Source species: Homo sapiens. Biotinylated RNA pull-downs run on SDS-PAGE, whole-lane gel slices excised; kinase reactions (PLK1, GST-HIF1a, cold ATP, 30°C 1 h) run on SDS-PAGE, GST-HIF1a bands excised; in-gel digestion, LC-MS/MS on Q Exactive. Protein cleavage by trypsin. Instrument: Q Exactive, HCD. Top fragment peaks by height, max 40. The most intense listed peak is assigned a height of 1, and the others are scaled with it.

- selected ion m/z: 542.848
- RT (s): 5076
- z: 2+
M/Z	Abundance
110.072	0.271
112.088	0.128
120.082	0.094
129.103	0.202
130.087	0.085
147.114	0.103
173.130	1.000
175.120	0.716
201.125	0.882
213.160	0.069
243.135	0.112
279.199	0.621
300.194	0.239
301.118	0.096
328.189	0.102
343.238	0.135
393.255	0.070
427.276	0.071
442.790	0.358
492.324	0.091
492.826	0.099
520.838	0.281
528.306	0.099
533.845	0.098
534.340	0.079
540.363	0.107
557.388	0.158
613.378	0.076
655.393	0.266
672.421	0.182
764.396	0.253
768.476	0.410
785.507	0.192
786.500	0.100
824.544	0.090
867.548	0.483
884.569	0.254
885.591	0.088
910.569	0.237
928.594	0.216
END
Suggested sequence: TVVLDLLRR (prob. 99%)
Elemental formula: C48H89N15O13
Theoretical neutral mass: 1083.6764 Da
Intensity explained: 76%
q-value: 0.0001
Protein: Acetyl-CoA carboxylase 2 (ACACB, O00763)
Protein's organism: Homo sapiens
Measured neutral mass: 1083.681 Da
Identified fragments: 175.120 [y1] | 557.388 [y4] | 279.199 [y4++] | 672.421 [y5] | 785.507 [y6] | 393.255 [y6++] | 884.569 [y7] | 442.790 [y7++] | 492.324 [y8++] | 201.125 [b2] | 300.194 [b3] | 528.306 [b5] | 910.569 [b8] | 427.276 [y3-NH3] | 540.363 [y4-NH3] | 655.393 [y5-NH3] | 768.476 [y6-NH3] | 867.548 [y7-NH3] | 173.130 [a2] | 533.845 [precursor-H2O++] | 534.340 [precursor-NH3++] | 213.160 [internal-VL] | 328.189 [internal-VLD] | 112.088 [R-NH3 immonium] | 492.826 [y8++ iso1]